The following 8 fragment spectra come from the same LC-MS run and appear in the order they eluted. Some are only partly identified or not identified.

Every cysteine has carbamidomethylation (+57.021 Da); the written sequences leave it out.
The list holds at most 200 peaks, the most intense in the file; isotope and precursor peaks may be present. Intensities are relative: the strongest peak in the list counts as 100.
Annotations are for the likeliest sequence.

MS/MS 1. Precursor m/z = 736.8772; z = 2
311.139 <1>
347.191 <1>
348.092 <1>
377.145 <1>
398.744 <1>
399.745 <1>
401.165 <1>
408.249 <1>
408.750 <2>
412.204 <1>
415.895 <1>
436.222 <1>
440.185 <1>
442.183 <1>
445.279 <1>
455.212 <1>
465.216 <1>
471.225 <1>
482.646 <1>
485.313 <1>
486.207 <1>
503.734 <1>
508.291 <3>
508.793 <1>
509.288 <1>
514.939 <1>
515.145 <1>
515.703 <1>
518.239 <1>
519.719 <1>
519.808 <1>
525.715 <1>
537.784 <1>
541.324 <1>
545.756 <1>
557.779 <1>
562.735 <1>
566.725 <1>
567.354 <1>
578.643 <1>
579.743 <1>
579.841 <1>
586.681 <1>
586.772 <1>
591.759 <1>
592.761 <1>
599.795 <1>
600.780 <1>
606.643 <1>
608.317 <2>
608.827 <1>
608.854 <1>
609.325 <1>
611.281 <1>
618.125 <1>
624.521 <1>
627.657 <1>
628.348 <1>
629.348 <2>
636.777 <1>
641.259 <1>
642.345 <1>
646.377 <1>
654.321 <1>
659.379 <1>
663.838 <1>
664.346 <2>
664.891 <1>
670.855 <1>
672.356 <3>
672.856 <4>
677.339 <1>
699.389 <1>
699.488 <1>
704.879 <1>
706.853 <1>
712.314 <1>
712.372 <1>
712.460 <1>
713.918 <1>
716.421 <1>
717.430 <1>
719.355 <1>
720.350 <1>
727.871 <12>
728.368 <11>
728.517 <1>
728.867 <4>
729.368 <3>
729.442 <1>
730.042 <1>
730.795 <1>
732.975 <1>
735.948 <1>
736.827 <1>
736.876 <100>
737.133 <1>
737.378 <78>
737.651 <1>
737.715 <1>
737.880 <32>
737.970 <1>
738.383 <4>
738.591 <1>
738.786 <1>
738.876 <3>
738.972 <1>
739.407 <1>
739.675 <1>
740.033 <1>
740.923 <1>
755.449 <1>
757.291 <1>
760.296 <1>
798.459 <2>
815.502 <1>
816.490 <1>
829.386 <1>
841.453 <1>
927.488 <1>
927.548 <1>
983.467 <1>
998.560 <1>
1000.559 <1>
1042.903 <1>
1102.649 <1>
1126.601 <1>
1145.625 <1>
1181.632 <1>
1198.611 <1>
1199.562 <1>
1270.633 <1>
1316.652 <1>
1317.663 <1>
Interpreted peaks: none
Putative IDs: unidentified

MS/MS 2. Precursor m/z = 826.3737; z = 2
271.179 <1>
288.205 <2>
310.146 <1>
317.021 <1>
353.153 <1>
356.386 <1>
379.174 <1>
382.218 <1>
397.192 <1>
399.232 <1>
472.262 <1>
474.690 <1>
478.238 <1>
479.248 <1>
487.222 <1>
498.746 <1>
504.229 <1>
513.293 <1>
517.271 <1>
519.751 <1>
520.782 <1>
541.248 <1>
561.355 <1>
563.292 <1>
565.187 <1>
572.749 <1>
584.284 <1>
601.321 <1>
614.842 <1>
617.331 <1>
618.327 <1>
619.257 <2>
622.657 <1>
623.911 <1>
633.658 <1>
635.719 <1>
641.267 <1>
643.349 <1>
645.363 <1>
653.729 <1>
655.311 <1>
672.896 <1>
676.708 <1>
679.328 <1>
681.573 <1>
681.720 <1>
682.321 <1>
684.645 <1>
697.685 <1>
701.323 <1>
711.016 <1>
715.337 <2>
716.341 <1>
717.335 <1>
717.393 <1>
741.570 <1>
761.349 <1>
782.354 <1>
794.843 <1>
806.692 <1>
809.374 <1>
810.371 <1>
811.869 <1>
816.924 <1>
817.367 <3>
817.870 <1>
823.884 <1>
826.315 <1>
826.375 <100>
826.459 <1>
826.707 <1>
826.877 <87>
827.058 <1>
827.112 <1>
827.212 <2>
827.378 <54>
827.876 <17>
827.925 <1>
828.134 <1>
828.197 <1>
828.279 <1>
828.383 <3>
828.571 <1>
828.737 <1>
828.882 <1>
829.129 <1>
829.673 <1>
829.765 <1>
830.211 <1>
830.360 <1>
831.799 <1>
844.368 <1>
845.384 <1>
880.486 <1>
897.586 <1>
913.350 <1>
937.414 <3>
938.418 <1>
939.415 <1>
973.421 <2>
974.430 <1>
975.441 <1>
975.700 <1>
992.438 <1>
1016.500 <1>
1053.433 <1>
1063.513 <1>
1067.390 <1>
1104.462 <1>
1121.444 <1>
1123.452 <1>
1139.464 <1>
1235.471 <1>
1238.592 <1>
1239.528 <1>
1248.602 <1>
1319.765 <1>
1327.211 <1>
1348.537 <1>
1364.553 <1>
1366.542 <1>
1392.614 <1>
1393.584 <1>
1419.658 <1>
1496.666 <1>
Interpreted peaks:
271.179: y2-17
288.205: y2
310.146: b3-17
399.232: y3-18
487.222: b9^2
679.328: y5
715.337: b7
716.341: b7 M+1
761.349: y13-17^2
817.367: precursor-18^2
817.870: precursor-18^2 M+1
826.375: precursor^2
826.877: precursor^2 M+1
844.368: b8
937.414: y7
938.418: y7 M+1
973.421: b9
974.430: b9 M+1
975.441: b9 M+2
1104.462: b10
1121.444: y9-18
1139.464: y9
1364.553: b12
Putative IDs: {"[Acetyl]-ARGSVSDEEMMELR": "90%"}
Modifications: acetylation on the N-terminus
Explained intensity: 63%
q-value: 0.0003
Order not shown by the fragments: A1-V5, S6-D7, M11-E12, L13-R14

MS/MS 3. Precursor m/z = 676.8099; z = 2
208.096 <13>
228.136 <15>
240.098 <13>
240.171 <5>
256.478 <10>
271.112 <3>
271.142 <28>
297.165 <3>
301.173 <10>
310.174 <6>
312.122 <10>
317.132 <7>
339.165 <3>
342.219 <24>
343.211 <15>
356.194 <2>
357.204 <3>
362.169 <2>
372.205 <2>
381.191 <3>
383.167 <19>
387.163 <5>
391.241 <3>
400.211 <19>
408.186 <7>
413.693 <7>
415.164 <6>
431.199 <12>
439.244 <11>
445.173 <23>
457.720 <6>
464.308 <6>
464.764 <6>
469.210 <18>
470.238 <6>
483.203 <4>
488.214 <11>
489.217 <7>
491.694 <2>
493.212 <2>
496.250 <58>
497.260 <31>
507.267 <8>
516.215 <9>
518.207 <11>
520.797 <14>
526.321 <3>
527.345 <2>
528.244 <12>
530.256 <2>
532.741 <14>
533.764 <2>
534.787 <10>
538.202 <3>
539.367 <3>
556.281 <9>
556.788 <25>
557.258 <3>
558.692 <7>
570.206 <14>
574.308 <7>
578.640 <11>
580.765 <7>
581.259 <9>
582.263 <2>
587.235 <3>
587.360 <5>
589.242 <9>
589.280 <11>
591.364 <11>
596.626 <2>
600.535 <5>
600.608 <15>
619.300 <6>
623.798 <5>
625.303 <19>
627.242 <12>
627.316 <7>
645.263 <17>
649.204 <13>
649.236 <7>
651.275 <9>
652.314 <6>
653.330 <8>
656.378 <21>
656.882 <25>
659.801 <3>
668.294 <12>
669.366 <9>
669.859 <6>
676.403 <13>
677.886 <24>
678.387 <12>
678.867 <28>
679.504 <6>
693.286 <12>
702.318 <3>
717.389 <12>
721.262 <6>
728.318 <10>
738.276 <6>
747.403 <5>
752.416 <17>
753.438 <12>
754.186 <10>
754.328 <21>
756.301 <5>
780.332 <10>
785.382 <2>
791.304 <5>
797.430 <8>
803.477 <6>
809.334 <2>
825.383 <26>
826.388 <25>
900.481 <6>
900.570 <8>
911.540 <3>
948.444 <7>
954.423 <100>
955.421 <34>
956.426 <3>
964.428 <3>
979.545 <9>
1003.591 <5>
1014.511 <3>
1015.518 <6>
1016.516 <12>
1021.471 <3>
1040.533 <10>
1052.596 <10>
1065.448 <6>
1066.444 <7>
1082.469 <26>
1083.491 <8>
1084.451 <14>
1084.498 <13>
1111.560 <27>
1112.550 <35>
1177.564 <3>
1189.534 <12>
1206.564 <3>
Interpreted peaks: none
Putative IDs: no reliable match

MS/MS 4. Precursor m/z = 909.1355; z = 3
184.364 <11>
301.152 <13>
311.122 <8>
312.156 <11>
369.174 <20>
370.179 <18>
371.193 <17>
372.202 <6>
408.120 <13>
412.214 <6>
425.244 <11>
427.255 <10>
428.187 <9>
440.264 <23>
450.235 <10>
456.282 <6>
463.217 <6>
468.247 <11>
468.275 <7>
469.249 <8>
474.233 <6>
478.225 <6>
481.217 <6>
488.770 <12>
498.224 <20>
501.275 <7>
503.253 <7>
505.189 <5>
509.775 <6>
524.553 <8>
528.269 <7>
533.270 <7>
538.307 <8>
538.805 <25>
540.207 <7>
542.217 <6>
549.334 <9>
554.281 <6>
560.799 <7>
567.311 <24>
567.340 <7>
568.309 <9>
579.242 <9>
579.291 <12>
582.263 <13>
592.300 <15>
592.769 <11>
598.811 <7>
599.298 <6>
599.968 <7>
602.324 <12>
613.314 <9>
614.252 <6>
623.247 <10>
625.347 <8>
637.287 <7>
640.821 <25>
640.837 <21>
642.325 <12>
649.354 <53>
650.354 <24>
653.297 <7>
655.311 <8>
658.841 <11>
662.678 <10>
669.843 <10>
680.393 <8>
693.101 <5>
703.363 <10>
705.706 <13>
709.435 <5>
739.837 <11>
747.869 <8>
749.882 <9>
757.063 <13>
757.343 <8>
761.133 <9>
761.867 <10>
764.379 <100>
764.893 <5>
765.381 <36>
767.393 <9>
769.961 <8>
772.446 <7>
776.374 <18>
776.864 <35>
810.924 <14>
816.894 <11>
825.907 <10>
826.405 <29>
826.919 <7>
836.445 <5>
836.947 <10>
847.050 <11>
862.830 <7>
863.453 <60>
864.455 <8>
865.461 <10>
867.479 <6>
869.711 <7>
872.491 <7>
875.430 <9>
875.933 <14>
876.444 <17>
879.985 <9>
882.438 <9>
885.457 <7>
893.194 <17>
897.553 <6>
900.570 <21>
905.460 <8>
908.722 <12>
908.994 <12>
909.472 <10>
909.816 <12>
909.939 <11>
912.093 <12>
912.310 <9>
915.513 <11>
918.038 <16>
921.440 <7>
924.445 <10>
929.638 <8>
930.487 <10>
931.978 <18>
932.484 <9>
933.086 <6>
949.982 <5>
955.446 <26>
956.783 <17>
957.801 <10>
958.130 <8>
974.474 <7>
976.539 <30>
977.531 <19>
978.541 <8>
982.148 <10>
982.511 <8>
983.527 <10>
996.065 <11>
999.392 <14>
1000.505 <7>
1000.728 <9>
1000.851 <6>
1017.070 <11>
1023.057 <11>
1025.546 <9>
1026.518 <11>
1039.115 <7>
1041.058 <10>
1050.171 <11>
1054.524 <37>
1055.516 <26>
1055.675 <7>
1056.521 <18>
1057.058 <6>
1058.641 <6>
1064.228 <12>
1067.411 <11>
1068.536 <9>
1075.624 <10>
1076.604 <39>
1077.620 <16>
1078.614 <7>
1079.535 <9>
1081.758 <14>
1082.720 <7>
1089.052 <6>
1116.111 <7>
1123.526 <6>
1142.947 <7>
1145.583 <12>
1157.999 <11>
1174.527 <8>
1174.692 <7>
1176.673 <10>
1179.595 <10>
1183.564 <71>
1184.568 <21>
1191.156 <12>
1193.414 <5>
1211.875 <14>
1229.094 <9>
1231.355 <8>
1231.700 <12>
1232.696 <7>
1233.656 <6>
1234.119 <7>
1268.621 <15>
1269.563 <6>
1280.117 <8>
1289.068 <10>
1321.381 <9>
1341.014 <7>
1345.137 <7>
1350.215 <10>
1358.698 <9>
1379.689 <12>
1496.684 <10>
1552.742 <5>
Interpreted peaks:
312.156: PVD internal
371.193: VDGV internal
427.255: VLVD internal
468.247: PVDGV internal
478.225: b8^2
488.770: y8^2
503.253: PEYL internal
538.307: y9^2
567.311: PVDGVV internal
568.309: PVDGVV internal M+1
614.252: b5
640.821: b11^2
649.354: y5
650.354: y5 M+1
747.869: b13^2
764.379: y6
765.381: y6 M+1
776.374: b14^2
816.894: b15-18^2
825.907: b15^2
836.445: y15^2
836.947: y15^2 M+1
863.453: y7
864.455: y7 M+1
875.430: b16^2
875.933: b16^2 M+1
931.978: b17^2
932.484: b17^2 M+1
955.446: b8
976.539: y8
1054.524: b9
1075.624: y9
1116.111: y20-18^2
1174.692: y10
1183.564: b10
1184.568: b10 M+1
1379.689: b12
Putative IDs: {"DFVDHIDLVEPVDGVVLVDPEYLK": "90%"}
Modifications: none
Explained intensity: 31%
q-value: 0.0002
Order not shown by the fragments: D1-H5, I6-L8, P20-K24

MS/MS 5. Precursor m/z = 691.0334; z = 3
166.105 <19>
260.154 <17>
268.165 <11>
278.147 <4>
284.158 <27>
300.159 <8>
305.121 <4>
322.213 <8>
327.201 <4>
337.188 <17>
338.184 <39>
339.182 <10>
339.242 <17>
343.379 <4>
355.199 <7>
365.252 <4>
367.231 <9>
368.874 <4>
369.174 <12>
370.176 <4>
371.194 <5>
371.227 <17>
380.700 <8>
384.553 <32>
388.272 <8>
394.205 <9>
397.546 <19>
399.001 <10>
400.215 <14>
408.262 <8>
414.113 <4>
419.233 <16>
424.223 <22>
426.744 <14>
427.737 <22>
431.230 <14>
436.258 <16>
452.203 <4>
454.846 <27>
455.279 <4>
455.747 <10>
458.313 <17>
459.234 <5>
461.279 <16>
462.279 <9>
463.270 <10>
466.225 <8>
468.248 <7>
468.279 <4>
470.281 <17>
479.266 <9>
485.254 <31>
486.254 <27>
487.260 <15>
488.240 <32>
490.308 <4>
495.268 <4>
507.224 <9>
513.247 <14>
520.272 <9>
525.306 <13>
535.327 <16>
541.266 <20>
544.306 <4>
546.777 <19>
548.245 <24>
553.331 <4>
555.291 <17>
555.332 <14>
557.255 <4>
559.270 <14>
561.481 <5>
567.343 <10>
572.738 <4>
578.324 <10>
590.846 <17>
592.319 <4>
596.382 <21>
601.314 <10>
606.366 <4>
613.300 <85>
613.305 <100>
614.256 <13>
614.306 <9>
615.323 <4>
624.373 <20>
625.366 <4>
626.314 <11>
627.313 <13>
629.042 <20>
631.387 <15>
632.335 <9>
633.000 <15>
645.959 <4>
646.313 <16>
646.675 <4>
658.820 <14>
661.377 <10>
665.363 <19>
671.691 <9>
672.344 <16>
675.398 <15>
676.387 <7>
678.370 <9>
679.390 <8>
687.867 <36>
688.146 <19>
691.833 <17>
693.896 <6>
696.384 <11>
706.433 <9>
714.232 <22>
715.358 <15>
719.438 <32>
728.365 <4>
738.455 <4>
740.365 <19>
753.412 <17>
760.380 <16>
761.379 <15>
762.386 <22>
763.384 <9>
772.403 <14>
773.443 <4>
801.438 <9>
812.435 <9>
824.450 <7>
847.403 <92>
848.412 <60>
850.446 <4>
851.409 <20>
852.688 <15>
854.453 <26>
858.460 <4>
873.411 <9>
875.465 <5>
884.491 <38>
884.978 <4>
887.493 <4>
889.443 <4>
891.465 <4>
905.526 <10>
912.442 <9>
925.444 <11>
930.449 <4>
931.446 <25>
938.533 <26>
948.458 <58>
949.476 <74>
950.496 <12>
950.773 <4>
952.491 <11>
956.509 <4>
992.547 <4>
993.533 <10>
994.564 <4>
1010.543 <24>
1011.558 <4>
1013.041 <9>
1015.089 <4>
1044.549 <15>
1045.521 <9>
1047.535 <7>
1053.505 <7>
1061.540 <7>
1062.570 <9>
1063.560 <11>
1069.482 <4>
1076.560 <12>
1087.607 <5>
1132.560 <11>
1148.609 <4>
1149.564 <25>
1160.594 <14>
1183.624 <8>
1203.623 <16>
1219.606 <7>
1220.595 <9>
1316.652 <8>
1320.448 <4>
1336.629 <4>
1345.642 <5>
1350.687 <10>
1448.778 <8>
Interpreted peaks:
268.165: GPI internal
338.184: y2
339.242: a4
355.199: GPIS internal
367.231: b4
371.194: AIDA internal
371.227: ISVA internal
380.700: y5^2
436.258: b5-18
466.225: y7-17^2
468.279: PISVA internal
485.254: y3
535.327: b6-18
553.331: b6
601.314: y10-18^2
606.366: b7-18
613.305: y4
614.306: y4 M+1
624.373: b7
658.820: y11-18^2
715.358: y12-18^2
719.438: b8-18
760.380: y5
761.379: y5 M+1
847.403: y6
848.412: y6 M+1
905.526: b10-18
930.449: y7-18
931.446: y7-17
948.458: y7
949.476: y17-17^2
992.547: b11-18
1010.543: b11
1061.540: y8
1219.606: y10
1316.652: y11-18
Putative IDs: {"VGPISVAIDASLTSFQFYR": "99%"}
Modifications: none
Explained intensity: 31%
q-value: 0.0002
Order not shown by the fragments: V1-I4, S5-V6, I8-D9, A10-S11, Y18-R19

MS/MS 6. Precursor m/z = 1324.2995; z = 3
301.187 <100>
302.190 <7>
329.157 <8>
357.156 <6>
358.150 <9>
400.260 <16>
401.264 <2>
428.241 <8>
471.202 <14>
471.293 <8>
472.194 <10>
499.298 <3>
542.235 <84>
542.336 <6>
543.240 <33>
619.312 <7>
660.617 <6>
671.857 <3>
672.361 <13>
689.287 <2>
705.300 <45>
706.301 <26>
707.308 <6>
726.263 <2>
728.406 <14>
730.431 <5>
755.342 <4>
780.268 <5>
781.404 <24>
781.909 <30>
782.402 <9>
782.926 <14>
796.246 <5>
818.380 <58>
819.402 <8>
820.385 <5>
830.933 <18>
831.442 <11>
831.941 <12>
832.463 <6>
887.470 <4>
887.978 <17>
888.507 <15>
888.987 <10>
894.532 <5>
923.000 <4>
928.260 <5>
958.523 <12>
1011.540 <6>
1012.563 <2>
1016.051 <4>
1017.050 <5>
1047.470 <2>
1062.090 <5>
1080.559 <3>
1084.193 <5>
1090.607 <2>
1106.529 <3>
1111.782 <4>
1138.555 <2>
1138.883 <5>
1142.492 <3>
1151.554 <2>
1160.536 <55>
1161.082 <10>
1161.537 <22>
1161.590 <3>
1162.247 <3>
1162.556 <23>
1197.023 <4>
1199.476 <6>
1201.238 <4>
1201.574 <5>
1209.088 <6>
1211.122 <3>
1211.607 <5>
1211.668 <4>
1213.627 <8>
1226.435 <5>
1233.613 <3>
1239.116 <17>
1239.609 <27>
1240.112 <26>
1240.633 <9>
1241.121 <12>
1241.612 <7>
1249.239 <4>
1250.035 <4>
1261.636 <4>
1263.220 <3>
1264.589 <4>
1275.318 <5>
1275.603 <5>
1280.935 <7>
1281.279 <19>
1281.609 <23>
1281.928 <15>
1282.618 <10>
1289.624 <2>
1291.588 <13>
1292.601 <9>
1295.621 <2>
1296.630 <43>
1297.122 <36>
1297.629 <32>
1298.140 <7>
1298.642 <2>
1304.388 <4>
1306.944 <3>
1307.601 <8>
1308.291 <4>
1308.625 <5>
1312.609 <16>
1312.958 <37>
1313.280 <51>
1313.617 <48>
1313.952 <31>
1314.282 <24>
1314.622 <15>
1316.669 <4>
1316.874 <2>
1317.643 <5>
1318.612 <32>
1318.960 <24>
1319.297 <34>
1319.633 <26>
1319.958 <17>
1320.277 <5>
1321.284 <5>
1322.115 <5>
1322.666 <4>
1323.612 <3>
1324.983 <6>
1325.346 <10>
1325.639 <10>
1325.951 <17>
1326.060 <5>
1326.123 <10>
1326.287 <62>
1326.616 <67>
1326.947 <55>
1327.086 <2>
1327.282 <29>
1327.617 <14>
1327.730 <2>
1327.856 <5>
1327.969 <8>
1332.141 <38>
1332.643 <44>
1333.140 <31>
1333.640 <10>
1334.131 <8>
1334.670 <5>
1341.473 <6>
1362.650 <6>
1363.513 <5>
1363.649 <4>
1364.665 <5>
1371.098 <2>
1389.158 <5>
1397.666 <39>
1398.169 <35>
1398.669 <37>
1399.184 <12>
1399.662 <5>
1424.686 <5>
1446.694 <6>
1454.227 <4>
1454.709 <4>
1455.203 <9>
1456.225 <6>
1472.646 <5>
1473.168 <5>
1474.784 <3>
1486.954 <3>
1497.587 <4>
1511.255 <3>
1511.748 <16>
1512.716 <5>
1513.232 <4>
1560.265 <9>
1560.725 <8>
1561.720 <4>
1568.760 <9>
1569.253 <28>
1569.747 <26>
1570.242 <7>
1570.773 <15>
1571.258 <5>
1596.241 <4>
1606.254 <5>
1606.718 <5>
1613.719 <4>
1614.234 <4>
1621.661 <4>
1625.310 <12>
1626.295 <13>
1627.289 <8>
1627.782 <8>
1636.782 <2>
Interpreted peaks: none
Putative IDs: no reliable match

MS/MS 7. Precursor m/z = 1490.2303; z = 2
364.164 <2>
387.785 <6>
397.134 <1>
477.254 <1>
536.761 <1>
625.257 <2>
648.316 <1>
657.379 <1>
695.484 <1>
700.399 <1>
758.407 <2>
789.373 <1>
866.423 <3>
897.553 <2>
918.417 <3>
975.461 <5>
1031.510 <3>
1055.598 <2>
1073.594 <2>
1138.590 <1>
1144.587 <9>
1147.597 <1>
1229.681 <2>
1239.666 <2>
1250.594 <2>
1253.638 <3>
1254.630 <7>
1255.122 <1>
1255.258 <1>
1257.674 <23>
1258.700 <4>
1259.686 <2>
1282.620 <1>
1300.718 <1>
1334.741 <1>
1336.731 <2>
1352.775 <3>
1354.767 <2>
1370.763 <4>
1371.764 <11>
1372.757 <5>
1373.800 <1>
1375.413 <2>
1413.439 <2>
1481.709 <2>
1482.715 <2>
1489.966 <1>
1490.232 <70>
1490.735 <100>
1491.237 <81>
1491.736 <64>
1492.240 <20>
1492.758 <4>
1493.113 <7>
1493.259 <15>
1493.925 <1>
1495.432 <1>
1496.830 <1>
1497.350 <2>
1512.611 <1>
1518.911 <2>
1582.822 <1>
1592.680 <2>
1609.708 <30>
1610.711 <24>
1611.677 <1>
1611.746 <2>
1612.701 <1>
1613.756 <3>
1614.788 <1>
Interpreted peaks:
364.164: y3
477.254: y4
648.316: y6
789.373: b8
1031.510: b10
1144.587: b11
1229.681: a12
1239.666: b12-18
1253.638: y22^2
1257.674: b12
1282.620: y11
1352.775: b13-18
1370.763: b13
1481.709: precursor-17^2
1490.232: precursor^2
1490.735: precursor^2 M+1
1491.237: precursor^2 M+2
1491.736: precursor^2 M+3
1582.822: b15
1592.680: y14-17
1609.708: y14
1610.711: y14 M+1
Putative IDs: {"LADSSPFALELLIPDDCFVLDNGLCGK": "90%"}
Modifications: only the fixed ones
Explained intensity: 76%
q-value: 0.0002
Order not shown by the fragments: L1-S5, P6-A8, L9-E10, P14-D15, C17-D21, N22-G23, C25-K27

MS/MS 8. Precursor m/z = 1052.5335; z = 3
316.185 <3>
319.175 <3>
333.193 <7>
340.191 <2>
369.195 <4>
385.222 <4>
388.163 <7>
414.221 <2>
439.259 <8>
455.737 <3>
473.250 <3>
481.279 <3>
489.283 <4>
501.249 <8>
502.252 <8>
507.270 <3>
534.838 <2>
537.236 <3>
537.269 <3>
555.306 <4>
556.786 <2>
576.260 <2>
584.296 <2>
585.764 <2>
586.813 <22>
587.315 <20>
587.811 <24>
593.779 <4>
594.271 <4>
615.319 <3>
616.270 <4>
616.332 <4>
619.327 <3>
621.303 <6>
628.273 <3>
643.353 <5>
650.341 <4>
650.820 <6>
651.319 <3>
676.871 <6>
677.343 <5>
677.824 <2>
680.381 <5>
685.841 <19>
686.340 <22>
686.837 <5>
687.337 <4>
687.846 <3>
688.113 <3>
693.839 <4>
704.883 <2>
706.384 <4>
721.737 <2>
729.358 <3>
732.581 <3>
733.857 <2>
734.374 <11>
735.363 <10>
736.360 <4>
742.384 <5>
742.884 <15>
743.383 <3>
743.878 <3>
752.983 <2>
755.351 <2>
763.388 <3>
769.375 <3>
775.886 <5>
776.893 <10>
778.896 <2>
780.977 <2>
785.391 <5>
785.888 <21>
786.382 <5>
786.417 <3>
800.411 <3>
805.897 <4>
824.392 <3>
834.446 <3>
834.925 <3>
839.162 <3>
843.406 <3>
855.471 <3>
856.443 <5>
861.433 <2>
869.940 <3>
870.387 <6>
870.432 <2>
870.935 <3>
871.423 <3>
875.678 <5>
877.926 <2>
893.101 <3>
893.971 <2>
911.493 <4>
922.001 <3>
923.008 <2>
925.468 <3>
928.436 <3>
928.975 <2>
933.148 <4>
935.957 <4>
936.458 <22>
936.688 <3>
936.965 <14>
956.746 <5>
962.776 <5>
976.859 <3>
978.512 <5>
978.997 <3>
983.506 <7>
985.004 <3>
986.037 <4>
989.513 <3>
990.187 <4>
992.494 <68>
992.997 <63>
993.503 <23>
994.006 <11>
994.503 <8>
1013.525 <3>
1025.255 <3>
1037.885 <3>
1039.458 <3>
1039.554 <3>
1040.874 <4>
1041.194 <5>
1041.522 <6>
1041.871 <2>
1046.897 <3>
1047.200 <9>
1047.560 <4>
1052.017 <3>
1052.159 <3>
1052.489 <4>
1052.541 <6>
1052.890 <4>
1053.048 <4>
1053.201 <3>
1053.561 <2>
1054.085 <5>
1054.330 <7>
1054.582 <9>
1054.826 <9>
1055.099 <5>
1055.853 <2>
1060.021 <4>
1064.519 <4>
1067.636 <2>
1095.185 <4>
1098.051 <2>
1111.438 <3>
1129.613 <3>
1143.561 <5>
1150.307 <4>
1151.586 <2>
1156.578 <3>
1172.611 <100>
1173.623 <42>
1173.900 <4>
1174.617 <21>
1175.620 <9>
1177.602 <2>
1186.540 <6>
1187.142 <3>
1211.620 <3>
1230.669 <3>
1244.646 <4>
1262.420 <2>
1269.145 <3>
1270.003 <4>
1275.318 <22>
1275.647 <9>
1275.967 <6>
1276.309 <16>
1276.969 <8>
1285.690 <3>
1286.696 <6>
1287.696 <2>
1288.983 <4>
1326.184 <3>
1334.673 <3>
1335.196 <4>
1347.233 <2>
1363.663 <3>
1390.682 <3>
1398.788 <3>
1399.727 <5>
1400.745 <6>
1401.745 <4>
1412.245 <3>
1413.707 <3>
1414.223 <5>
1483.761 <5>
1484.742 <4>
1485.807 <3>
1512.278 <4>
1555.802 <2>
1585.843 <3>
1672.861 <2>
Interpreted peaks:
333.193: y2
388.163: SWN internal
439.259: PELV internal
489.283: y4
501.249: LSWN internal
537.236: b10^2
586.813: y10^2
587.315: y10^2 M+1
587.811: y10^2 M+2
593.779: b11^2
643.353: y11^2
685.841: b13^2
686.340: b13^2 M+1
686.837: b13^2 M+2
687.337: b13^2 M+3
733.857: b14-17^2
734.374: y6
742.384: b14^2
776.893: b15-18^2
785.888: b15^2
786.382: b15^2 M+1
869.940: b16-18^2
928.975: y16^2
935.957: b17^2
983.506: b18-18^2
992.494: b18^2
992.997: b18^2 M+1
993.503: b18^2 M+2
994.006: b18^2 M+3
1052.541: precursor^3
1172.611: y10
1173.623: y10 M+1
1174.617: y10 M+2
1175.620: y10 M+3
1186.540: b11
1211.620: b22^2
1285.690: y11
1399.727: y12
1412.245: y25-17^2
1483.761: b14
1512.278: y27-17^2
1585.843: y13
1672.861: y14
Putative IDs: {"DSLSSHNQFGILALSWNIPELVNMGVWK": "90%"}
Modifications: none
Explained intensity: 48%
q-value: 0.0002
Order not shown by the fragments: D1-G10, P19-V22, N23-M24, G25-V26, W27-K28

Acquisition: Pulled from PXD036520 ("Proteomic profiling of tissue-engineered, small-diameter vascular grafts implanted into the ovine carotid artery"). The sample is from Ovis aries. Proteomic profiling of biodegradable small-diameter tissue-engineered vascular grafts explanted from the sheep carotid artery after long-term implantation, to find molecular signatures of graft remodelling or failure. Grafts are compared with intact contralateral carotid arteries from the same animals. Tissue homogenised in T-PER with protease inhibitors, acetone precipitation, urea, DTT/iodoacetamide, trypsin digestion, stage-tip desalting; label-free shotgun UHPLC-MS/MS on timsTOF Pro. The proteins underwent trypsin digestion. Measurements were performed with timsTOF Pro as the instrument.